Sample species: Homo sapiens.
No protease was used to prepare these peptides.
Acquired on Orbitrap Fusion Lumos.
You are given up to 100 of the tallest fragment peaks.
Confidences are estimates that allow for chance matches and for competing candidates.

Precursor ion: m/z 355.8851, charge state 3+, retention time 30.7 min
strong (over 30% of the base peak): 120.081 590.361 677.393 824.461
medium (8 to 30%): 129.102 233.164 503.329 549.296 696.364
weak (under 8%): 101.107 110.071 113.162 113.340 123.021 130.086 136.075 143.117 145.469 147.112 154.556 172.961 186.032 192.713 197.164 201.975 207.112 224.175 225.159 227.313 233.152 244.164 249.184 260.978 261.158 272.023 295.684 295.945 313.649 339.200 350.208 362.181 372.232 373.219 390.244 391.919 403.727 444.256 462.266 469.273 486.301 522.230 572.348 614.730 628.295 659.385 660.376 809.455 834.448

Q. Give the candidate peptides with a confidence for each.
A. KLFSSLRSK
Confidence in the match: near certain
Runners-up: none in contention

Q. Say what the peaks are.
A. [(147.112, "y(1) +K"), (390.244, "y(3) +RS"), (503.329, "y(4) +L"), (590.361, "y(5) +S"), (295.684, "y(5)^2"), (677.393, "y(6) +S"), (339.200, "y(6)^2"), (824.461, "y(7) +F"), (469.273, "y(8)^2 +L"), (129.102, "y(1)-H2O"), (130.086, "y(1)-NH3"), (372.232, "y(3)-H2O"), (373.219, "y(3)-NH3"), (486.301, "y(4)-NH3"), (572.348, "y(5)-H2O"), (403.727, "y(7)-H2O^2"), (224.175, "b(2)-H2O"), (225.159, "b(2)-NH3"), (101.107, "a(1)"), (350.208, "parent-NH3^3"), (233.164, "internal-LF-CO"), (261.158, "internal-LF"), (444.256, "internal-SSLR"), (120.081, "imm F")]

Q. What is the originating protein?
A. ATP-binding cassette sub-family C member 4 (ABCC4, O15439), residues 256 to 264.

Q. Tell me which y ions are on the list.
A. y1, y3, y4, y5, y6, y7 and y8.